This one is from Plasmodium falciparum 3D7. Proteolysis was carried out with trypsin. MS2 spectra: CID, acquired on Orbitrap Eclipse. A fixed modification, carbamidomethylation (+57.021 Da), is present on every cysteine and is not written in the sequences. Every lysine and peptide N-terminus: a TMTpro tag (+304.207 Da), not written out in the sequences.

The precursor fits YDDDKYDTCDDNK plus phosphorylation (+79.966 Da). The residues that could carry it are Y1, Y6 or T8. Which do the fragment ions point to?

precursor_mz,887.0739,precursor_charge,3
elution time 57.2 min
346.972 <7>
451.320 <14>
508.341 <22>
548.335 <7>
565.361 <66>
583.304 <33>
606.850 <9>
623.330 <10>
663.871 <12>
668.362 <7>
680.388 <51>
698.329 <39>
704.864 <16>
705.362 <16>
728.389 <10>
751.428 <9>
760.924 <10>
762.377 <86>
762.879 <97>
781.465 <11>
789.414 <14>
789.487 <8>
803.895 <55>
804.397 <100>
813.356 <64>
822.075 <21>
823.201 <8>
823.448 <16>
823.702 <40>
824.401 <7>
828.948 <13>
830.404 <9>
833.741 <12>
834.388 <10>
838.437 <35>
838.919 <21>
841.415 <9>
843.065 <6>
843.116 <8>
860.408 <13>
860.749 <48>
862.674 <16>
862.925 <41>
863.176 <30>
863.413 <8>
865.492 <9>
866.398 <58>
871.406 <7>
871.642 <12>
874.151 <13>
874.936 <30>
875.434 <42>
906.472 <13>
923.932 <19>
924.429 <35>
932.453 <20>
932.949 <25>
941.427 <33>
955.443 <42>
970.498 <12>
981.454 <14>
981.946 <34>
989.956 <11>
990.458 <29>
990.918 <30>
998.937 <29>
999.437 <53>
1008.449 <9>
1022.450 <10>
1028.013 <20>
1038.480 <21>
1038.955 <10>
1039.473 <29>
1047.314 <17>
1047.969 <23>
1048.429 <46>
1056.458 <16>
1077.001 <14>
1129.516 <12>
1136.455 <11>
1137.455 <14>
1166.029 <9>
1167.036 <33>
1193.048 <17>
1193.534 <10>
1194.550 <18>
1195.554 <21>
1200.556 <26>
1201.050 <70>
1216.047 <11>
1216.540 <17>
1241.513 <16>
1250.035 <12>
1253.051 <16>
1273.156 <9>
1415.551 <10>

The ion evidence from b6++ at 704.864, b7++ at 762.377 and y6 at 1136.455 matches a modified T8 and not a modification on Y6. Take b3 at 698.329, b7++ at 762.377 and b4 at 813.356: this evidence fits T8 and not Y1. Site = T8; peptide = YDDDKYDT(ph)CDDNK.

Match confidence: 99%
Peak annotations: y1 at 451.320; y2 at 565.361; y3 at 680.388; y5 at 955.443; y6 at 1136.455; y9++ at 923.932; y11++ at 1038.955; b2 at 583.304; b3 at 698.329; b4 at 813.356; b5++ at 623.330; b6++ at 704.864; b7++ at 762.377; y2-NH3 at 548.335; y6-H3PO4 at 1038.480; y9-H3PO4++ at 874.936; y10-H3PO4++ at 932.453; b8-H3PO4++ at 803.895; b10-H3PO4++ at 941.427; b11-H3PO4++ at 998.937; b6++ 13C at 705.362; b7++ 13C at 762.879; b8-H3PO4++ 13C at 804.397; y9-H3PO4++ 13C at 875.434; y9++ 13C at 924.429; y10-H3PO4++ 13C at 932.949; b11-H3PO4++ 13C at 999.437; y6 13C at 1137.455